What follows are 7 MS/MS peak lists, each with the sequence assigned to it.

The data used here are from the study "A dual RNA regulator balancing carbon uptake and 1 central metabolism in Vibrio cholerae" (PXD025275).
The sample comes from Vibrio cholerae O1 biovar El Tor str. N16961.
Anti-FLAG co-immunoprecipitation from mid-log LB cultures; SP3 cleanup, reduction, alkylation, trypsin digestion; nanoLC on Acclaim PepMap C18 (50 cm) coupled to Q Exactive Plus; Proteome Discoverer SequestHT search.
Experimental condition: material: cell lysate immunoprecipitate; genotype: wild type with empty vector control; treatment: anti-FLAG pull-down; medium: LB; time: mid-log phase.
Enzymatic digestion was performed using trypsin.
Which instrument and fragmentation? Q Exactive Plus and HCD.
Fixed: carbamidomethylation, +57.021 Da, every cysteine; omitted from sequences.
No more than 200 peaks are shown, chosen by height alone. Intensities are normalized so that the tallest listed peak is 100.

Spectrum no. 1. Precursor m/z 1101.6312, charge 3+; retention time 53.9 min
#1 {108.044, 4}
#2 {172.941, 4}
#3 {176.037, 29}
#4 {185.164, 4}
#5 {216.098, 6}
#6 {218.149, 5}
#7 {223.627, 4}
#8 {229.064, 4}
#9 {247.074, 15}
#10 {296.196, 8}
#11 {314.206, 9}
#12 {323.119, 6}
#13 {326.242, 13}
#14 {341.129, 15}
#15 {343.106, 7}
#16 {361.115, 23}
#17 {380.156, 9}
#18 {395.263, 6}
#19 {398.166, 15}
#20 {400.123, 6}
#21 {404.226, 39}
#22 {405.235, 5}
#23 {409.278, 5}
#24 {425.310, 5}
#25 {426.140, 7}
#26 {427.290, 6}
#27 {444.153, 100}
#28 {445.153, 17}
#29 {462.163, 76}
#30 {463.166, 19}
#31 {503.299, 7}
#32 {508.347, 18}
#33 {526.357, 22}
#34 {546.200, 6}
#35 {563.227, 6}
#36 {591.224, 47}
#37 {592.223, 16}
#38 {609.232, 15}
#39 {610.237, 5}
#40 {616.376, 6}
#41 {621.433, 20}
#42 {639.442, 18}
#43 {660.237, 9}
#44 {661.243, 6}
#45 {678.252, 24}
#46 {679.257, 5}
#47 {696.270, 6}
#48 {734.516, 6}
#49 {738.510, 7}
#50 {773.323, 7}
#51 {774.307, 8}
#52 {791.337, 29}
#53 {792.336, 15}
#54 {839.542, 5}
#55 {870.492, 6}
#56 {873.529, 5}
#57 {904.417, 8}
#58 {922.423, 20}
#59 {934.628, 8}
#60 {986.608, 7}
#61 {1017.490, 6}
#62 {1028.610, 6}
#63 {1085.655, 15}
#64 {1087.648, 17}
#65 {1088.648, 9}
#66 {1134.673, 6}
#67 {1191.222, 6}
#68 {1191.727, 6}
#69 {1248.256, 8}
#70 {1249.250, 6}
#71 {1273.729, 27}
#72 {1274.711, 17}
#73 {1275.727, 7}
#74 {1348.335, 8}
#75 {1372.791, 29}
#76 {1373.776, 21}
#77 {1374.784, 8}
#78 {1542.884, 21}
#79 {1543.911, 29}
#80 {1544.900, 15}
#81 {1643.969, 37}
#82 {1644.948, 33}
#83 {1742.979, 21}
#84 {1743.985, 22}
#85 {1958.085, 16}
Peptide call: (ac)-M(ox)ANSFSLILVIVTLVTGIVWTLEKLVWAK
Chance of being right: 99%
Calculated mass: 3301.8764 Da; Stretches of unproven order: M1-S4, V10-I11, V12-V15, G17-I18, E23-K24, A28-K29
Peak labels: 218.149: y2; 404.226: y3; 503.299: y4; 616.376: y5; 873.529: y7; 986.608: y8; 1087.648: y9; 1273.729: y10; 1372.791: y11; 1542.884: y13; 1643.969: y14; 1028.610: y18^2; 1134.673: y20^2; 1191.222: y21^2; 462.163: b4; 609.232: b5; 696.270: b6; 922.423: b8; 398.166: b4-CH4SO; 444.153: b4-H2O; 591.224: b5-H2O; 678.252: b6-H2O; 791.337: b7-H2O; 904.417: b8-H2O; 1017.490: b9-H2O; 1742.979: b16-H2O; 296.196: internal SLI-H2O; 314.206: internal SLI; 326.242: internal ILV; 425.310: internal LVIV; 427.290: internal SLIL; 445.153: b4-H2O 13C; 463.166: b4 13C; 592.223: b5-H2O 13C; 610.237: b5 13C; 679.257: b6-H2O 13C; 792.336: b7-H2O 13C; 1088.648: y9 13C; 1191.727: y21^2 13C; 1743.985: b16-H2O 13C

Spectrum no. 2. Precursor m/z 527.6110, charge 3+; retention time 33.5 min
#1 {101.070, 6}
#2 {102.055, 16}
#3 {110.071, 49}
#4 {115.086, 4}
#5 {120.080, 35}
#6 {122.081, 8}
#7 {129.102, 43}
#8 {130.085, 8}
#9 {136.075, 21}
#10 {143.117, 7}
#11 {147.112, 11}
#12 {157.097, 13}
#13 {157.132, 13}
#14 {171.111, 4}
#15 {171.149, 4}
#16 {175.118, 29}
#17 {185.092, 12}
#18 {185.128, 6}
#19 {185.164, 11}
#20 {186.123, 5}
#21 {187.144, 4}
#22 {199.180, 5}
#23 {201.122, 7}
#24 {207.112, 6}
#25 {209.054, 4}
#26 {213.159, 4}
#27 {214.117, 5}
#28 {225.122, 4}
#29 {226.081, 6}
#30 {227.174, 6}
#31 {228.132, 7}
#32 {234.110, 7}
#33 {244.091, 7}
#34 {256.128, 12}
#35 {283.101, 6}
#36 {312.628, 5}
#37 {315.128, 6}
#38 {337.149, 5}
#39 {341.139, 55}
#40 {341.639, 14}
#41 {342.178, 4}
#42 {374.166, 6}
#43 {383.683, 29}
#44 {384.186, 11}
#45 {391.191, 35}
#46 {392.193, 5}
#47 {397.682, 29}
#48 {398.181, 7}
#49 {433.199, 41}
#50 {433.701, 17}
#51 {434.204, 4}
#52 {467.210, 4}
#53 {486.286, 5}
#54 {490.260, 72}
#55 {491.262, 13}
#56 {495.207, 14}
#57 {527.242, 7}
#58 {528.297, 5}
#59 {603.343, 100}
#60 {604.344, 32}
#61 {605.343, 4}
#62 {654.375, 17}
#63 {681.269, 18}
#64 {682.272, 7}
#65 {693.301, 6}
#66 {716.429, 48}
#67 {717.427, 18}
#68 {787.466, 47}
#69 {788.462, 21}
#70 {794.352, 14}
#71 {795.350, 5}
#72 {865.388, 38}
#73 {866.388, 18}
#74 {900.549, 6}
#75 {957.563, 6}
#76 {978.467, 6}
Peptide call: HYGHEGLAILVSER
Chance of being right: 99%
Calculated mass: 1579.8107 Da; Stretches of unproven order: H1-H4, S12-E13
Peak labels: 175.118: y1; 391.191: y3; 490.260: y4; 603.343: y5; 716.429: y6; 787.466: y7; 900.549: y8; 957.563: y9; 495.207: b4; 312.628: b5^2; 681.269: b6; 341.139: b6^2; 794.352: b7; 397.682: b7^2; 865.388: b8; 433.199: b8^2; 978.467: b9; 374.166: y3-NH3; 467.210: a4; 143.117: internal GL-CO; 157.132: internal LA-CO; 171.111: internal GL; 185.128: internal LA; 185.164: internal LV-CO; 199.180: internal IL-CO; 213.159: internal LV; 227.174: internal IL; 102.055: E immonium; 110.071: H immonium; 136.075: Y immonium; 341.639: b6^2 13C; 392.193: y3 13C; 398.181: b7^2 13C; 433.701: b8^2 13C; 434.204: b8^2 13C2; 491.262: y4 13C; 604.344: y5 13C; 605.343: y5 13C2; 682.272: b6 13C; 717.427: y6 13C; 795.350: b7 13C; 866.388: b8 13C

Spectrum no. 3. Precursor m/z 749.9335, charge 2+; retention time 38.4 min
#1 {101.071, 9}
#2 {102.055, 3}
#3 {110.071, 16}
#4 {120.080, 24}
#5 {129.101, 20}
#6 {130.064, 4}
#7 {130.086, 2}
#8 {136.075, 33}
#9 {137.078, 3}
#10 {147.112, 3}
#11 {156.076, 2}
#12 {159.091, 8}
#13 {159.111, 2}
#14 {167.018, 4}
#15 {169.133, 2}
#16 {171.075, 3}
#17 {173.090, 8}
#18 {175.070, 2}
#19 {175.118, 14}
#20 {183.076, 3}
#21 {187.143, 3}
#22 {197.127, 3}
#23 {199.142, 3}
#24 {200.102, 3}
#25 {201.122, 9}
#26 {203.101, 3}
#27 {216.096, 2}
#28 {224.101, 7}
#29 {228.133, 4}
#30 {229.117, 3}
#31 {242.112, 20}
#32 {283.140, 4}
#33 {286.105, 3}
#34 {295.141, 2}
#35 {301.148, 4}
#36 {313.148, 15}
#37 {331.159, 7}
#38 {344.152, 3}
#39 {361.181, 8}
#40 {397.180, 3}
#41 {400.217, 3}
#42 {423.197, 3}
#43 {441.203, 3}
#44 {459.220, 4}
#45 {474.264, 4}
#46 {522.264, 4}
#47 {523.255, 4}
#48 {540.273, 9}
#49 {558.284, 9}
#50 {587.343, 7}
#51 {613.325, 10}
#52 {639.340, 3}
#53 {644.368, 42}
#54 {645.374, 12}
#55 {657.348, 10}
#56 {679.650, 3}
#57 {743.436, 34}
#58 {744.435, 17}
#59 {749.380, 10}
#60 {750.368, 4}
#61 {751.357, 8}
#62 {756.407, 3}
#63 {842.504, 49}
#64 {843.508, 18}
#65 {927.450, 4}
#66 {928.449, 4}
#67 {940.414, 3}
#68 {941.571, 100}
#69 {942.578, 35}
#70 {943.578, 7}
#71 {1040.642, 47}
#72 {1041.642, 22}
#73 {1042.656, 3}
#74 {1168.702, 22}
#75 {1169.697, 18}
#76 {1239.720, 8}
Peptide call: GTTAQVVVVGLIGER
Chance of being right: 99%
Calculated mass: 1497.8515 Da; Stretches of unproven order: G1-A4, G13-E14
Peak labels: 175.118: y1; 361.181: y3; 474.264: y4; 587.343: y5; 644.368: y6; 743.436: y7; 842.504: y8; 941.571: y9; 1040.642: y10; 1168.702: y11; 331.159: b4; 459.220: b5; 558.284: b6; 657.348: b7; 344.152: y3-NH3; 242.112: b3-H2O; 313.148: b4-H2O; 441.203: b5-H2O; 540.273: b6-H2O; 639.340: b7-H2O; 173.090: internal TA; 199.142: internal VV; 200.102: internal AQ; 203.101: internal TT; 228.133: internal QV; 283.140: internal TAQ-H2O; 301.148: internal TAQ; 400.217: internal TAQV; 101.071: Q immonium; 102.055: E immonium; 645.374: y6 13C; 744.435: y7 13C; 843.508: y8 13C; 942.578: y9 13C; 943.578: y9 13C2; 1041.642: y10 13C; 1169.697: y11 13C

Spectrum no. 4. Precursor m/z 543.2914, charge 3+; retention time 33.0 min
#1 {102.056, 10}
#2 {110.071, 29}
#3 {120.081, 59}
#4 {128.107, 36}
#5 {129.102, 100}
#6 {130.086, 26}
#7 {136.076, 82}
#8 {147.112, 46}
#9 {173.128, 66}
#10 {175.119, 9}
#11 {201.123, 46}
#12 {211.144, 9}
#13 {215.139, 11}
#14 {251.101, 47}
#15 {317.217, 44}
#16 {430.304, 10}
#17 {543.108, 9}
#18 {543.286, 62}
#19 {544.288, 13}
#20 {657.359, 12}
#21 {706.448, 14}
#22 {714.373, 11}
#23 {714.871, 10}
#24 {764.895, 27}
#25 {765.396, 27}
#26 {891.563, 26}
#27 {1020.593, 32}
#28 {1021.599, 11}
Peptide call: VTDYEEGKYLIGLK
Chance of being right: 99%
Calculated mass: 1626.8505 Da; Stretches of unproven order: D3-E6, G7-K8, Y9-L10, G12-L13
Peak labels: 147.112: y1; 317.217: y3; 430.304: y4; 706.448: y6; 891.563: y8; 714.373: y12^2; 764.895: y13^2; 201.123: b2; 129.102: y1-H2O; 130.086: y1-NH3; 173.128: a2; 543.286: precursor^3; 102.056: E immonium; 136.076: Y immonium; 714.871: y12^2 13C; 765.396: y13^2 13C

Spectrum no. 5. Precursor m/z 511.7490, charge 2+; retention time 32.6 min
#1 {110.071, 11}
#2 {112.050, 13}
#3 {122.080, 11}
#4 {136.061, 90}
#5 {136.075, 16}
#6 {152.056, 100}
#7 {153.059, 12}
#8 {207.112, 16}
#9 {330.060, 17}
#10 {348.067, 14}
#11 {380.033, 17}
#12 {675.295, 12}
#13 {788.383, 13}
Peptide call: AYLQDEQR
Chance of being right: 90%
Calculated mass: 1021.4829 Da; Stretches of unproven order: A1-Y2, Q4-R8
Peak labels: 675.295: y5; 788.383: y6; 207.112: a2; 136.075: Y immonium

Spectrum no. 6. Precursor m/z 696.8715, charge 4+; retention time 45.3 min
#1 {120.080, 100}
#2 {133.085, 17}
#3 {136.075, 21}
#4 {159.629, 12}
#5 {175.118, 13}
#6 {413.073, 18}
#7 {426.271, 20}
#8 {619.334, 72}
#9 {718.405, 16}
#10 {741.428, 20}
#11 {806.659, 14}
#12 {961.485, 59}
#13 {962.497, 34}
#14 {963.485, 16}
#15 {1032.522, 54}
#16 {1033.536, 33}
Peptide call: QAIIIAMIFEFAGAYLAGGEVTETIR
Chance of being right: 90%
Calculated mass: 2783.4568 Da; Stretches of unproven order: Q1-I4, I5-M7, I8-L16, G18-E20, T22-I25
Peak labels: 175.118: y1; 619.334: y5; 718.405: y6; 961.485: y9; 1032.522: y10; 426.271: b4; 741.428: b7; 120.080: F immonium; 136.075: Y immonium; 962.497: y9 13C

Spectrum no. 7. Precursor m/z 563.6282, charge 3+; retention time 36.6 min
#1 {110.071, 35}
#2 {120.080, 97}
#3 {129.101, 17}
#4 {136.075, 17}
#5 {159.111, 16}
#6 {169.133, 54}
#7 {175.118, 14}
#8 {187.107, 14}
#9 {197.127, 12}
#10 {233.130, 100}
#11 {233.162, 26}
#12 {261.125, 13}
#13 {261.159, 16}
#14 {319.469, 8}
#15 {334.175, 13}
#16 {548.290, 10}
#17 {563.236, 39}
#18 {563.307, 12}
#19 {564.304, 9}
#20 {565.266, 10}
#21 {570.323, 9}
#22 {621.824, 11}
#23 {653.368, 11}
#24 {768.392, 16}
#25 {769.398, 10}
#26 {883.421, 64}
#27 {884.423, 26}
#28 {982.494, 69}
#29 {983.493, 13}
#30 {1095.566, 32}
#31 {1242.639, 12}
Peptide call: M(ox)ISVFLVDDHELVR
Chance of being right: 99%
Calculated mass: 1687.8603 Da; Stretches of unproven order: M1-I2, S3-V4, H10-V13
Peak labels: 175.118: y1; 653.368: y5; 768.392: y6; 883.421: y7; 982.494: y8; 1095.566: y9; 548.290: y9^2; 1242.639: y10; 621.824: y10^2; 261.125: b2; 197.127: b2-CH4SO; 233.130: a2; 159.111: internal SV-CO; 187.107: internal SV; 233.162: internal FL-CO; 261.159: internal FL; 334.175: internal SVF; 110.071: H immonium; 120.080: F immonium; 769.398: y6 13C; 884.423: y7 13C; 983.493: y8 13C